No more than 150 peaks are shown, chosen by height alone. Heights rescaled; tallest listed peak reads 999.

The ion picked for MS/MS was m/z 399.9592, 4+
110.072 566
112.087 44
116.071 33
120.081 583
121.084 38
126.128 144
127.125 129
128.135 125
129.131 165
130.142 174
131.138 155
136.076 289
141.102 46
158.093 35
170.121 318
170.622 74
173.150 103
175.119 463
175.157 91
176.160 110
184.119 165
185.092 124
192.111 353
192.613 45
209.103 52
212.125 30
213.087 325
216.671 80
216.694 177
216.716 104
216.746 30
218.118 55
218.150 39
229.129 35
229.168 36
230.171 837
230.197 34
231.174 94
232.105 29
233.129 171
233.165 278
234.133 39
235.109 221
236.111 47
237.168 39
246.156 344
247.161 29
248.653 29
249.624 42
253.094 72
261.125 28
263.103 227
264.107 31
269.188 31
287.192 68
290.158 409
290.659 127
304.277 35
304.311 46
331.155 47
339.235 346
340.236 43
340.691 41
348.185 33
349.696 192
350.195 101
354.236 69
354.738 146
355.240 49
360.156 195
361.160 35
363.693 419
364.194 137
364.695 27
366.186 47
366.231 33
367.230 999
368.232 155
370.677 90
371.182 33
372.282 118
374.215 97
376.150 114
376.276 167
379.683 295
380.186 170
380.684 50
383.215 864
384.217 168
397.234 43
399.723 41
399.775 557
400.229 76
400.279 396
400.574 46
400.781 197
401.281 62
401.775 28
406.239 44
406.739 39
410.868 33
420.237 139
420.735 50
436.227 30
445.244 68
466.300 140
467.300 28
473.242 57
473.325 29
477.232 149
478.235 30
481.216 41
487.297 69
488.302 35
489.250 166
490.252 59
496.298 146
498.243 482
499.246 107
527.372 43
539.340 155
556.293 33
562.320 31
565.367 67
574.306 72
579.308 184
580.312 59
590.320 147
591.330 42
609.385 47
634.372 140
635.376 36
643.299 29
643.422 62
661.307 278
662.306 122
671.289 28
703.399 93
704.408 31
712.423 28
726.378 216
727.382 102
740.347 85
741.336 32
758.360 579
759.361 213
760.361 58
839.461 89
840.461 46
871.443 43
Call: (+229.16)-HPDFLPYDHAR
ID confidence: confident, 99%
Other contenders: n/a
Modified residues: a TMT 6/10/11-plex tag on the N-terminus | Bonds covered: 9 of 10 | Protein: Receptor-type tyrosine-protein phosphatase-like N (Ptprn, Q63259) | Protein positions: 744-754 | Taxon: Rattus norvegicus | Residues the ladder does not order: P2-D3
Interpreted peaks: 110.072 is imm. H, 112.087 is imm. R-NH3, 120.081 is imm. F, 121.084 is imm. F+i, 126.128 is reporter ion, 127.125 is reporter ion, 128.135 is reporter ion, 129.131 is reporter ion, 130.142 is reporter ion, 131.138 is reporter ion, 136.076 is imm. Y, 158.093 is y1-NH3, 175.119 is y1, 184.119 is b1²⁺, 185.092 is internal-PD-CO, 192.111 is y3²⁺, 192.613 is y3²⁺+i, 209.103 is internal-HA, 213.087 is internal-PD, 229.129 is y2-NH3, 230.171 is whole tag, 231.174 is whole tag+i, 233.129 is internal-PY-CO, 234.133 is internal-PY-CO+i, 235.109 is internal-DF-CO, 236.111 is internal-DF-CO+i, 246.156 is y2, 247.161 is y2+i, 249.624 is y4²⁺, 253.094 is internal-DH, 261.125 is internal-PY, 263.103 is internal-DF, 264.107 is internal-DF+i, 290.158 is b3²⁺, 290.659 is b3²⁺+i, 331.155 is y5²⁺, 339.235 is a1, 340.236 is a1+i, 360.156 is internal-PDF, 361.160 is internal-PDF+i, 363.693 is b4²⁺, 364.194 is b4²⁺+i, 364.695 is b4²⁺+2i, 366.186 is y3-NH3, 367.230 is b1, 368.232 is b1+i, 370.677 is y6-H2O²⁺, 371.182 is y6-H2O²⁺+i, 376.150 is internal-PYD, 379.683 is y6²⁺, 380.186 is y6²⁺+i, 380.684 is y6²⁺+2i, 383.215 is y3, 384.217 is y3+i, 410.868 is y10³⁺, 420.237 is b5²⁺, 420.735 is b5²⁺+i, 436.227 is y7²⁺, 473.242 is internal-PDFL, 481.216 is y4-NH3, 498.243 is y4, 499.246 is y4+i, 579.308 is b3, 580.312 is b3+i, 643.299 is y5-H2O, 661.307 is y5, 662.306 is y5+i, 726.378 is b4, 727.382 is b4+i, 740.347 is y6-H2O, 741.336 is y6-NH3, 758.360 is y6, 759.361 is y6+i, 760.361 is y6+2i, 839.461 is b5, 840.461 is b5+i, 871.443 is y7
Probably co-isolated: (+229.16)-HVVFIAQR (3+), giving 374.215 is y3, 466.300 is b2, 487.297 is y4, 565.367 is b3, 634.372 is y5

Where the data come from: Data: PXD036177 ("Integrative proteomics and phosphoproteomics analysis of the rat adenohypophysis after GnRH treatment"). The sample material stems from Rattus norvegicus. Sample details: material: adenohypophysis; multiplexed conditions: negative control and GnRH (gonadorelin) treated. Protease: trypsin. Recorded with HCD fragmentation (instrument: Q Exactive HF).